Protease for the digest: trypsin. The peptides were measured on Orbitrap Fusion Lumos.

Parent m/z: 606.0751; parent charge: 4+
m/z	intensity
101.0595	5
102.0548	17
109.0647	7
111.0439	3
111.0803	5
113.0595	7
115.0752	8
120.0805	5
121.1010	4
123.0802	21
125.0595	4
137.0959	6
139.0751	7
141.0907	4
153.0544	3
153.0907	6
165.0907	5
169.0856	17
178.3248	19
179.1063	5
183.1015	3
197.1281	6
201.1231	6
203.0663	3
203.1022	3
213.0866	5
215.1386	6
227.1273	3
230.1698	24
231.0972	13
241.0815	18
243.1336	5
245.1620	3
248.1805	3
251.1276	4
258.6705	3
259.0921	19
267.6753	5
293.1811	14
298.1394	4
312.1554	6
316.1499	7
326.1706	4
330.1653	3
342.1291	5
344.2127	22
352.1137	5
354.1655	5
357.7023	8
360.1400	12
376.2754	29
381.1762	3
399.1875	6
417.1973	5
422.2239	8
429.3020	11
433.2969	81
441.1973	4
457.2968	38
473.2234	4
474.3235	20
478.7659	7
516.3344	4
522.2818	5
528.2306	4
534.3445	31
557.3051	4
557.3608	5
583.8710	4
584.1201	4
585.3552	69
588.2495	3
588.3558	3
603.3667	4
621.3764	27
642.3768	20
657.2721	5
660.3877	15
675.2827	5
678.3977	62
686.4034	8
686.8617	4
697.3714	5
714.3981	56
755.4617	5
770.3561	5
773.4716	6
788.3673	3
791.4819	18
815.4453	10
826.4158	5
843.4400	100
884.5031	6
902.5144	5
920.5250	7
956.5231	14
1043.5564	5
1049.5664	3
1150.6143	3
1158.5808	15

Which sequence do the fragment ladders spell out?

The precursor m/z of 606.0751 at charge 4+ translates to a neutral mass of 2420.271 Da.

y ions: C-terminus first, starting mass water plus a proton (19.018):
y1 376.2754: +357.2576 = K(+229.16)
y2 433.2969: +57.0215 = G
y3 534.3445: +101.0476 = T
y4 621.3764: +87.0319 = S
y5 678.3977: +57.0213 = G
y6 791.4819: +113.0842 = L/I
y7 920.5250: +129.0431 = perhaps E
y8 1049.5664: +129.0414 = E
y9 1150.6143: +101.0479 = T
The gap from the last y ion to the whole peptide (MH+) is 1270.66, which corresponds to a gap, not read here

The b series is read from the N-terminus and starts from a proton (1.007):
b1 344.2127: +343.2054 = N with the terminal +229.16
b2 457.2968: +113.0841 = L/I
b3 585.3552: +128.0584 = Q
b4 714.3981: +129.0429 = E
b5 843.4400: +129.0419 = E
b6 956.5231: +113.0831 = L/I
b7 1043.5564: +87.0333 = S
b8 1158.5808: +115.0244 = D

Between the cleavages of b 1158.5808 and y 1150.6143, by the precursor mass: 113.09 = L/I

Reading, N- to C-terminus: (tmt)-NLQEELSDLTE[129.0431]LGSTGK(tmt) (unresolved stretches are given as masses). Any L could be I.

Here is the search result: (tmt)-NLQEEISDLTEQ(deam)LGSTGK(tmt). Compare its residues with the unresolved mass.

- Q(deam): calculated 129.043, observed 129.0431
Total: 2420.269 Da calculated, 2420.271 Da from the precursor.

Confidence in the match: very likely, 95%
Assigned peaks:
E immonium: 102.0548
internal-LT-H2O: 197.1281
internal-IS: 201.1231
internal-SD: 203.0663
internal-TE-CO: 203.1022
internal-TE-H2O: 213.0866
internal-LT: 215.1386
intact tag: 230.1698
internal-TE: 231.0972
internal-EE-H2O: 241.0815
internal-EI: 243.1336
y3-H2O++: 258.6705
internal-EE: 259.0921
y3++: 267.6753
internal-ISD-H2O: 298.1394
internal-EIS-H2O: 312.1554
internal-ISD: 316.1499
internal-EIS: 330.1653
internal-TEQ(deam)-H2O: 342.1291
b1: 344.2127
internal-TEQ(deam): 360.1400
y1: 376.2754
internal-SDLT: 417.1973
a2: 429.3020
y2: 433.2969
b2: 457.2968
internal-LTEQ(deam): 473.2234
y3-H2O: 516.3344
y3: 534.3445
a3: 557.3608
b3: 585.3552
y4-H2O: 603.3667
y4: 621.3764
y5-H2O: 660.3877
y5: 678.3977
a4: 686.4034
b4-NH3: 697.3714
b4: 714.3981
y6-H2O: 773.4716
y6: 791.4819
a5: 815.4453
b5-NH3: 826.4158
b5: 843.4400
y7-H2O: 902.5144
y7: 920.5250
b6: 956.5231
b7: 1043.5564
y8: 1049.5664
y9: 1150.6143
b8: 1158.5808